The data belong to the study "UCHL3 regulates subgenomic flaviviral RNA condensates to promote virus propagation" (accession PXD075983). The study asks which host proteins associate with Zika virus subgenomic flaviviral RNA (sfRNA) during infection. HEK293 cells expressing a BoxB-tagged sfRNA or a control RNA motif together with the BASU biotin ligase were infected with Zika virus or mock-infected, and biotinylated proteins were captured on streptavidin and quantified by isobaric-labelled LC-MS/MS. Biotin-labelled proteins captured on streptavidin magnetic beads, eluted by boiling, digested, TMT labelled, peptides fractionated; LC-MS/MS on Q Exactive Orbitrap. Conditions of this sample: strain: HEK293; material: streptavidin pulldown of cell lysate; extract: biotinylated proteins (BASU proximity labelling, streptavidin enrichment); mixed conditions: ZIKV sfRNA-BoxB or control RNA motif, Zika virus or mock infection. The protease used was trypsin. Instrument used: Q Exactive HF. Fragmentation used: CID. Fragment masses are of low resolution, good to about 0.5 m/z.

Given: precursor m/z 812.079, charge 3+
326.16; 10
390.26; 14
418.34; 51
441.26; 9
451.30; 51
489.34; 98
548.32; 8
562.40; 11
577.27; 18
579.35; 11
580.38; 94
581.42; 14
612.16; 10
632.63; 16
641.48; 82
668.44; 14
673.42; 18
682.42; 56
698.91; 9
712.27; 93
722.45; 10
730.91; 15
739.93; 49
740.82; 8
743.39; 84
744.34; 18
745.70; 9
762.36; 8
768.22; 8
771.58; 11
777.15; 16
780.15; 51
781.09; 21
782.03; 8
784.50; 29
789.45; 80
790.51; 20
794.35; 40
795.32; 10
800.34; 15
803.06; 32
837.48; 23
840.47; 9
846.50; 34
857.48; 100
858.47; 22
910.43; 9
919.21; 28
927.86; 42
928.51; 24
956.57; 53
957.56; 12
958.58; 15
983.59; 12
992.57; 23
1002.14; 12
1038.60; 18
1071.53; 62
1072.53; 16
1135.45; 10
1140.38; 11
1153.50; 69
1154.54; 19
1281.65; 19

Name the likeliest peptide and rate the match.
1. GGSDDSSK(tmtpro)DPIDVNYEK(tmtpro) [high, 99%]

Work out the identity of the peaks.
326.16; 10 n/a
390.26; 14 n/a
418.34; 51 n/a
441.26; 9 n/a
451.30; 51 y1+
489.34; 98 n/a
548.32; 8 n/a
562.40; 11 n/a
577.27; 18 b9++
579.35; 11 n/a
580.38; 94 y2+
581.42; 14 y2+ M+1
612.16; 10 n/a
632.63; 16 n/a
641.48; 82 y8++
668.44; 14 n/a
673.42; 18 b11-H2O++
682.42; 56 b11++
698.91; 9 y9++
712.27; 93 n/a
722.45; 10 n/a
730.91; 15 b12-H2O++
739.93; 49 b12++
740.82; 8 n/a
743.39; 84 y3+
744.34; 18 y3+ M+1
745.70; 9 n/a
762.36; 8 n/a
768.22; 8 y15-H2O+++
771.58; 11 n/a
777.15; 16 n/a
780.15; 51 n/a
781.09; 21 n/a
782.03; 8 n/a
784.50; 29 n/a
789.45; 80 b13++
790.51; 20 n/a
794.35; 40 n/a
795.32; 10 n/a
800.34; 15 n/a
803.06; 32 n/a
837.48; 23 b14-H2O++
840.47; 9 y4-NH3+
846.50; 34 b14++
857.48; 100 y4+
858.47; 22 y4+ M+1
910.43; 9 n/a
919.21; 28 n/a
927.86; 42 b15++
928.51; 24 n/a
956.57; 53 y5+
957.56; 12 y5+ M+1
958.58; 15 y11++
983.59; 12 b16-H2O++
992.57; 23 b16++
1002.14; 12 y12++
1038.60; 18 b8+
1071.53; 62 y6+
1072.53; 16 y6+ M+1
1135.45; 10 n/a
1140.38; 11 n/a
1153.50; 69 b9+
1154.54; 19 b9+ M+1
1281.65; 19 y8+

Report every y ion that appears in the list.
y1, y2, y3, y4, y5, y6, y8, y9, y11 and y12.

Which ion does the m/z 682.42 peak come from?
The peak at m/z 682.42 belongs to b11++, i.e. the first 11 residues (GGSDDSSKDPI), charge 2+.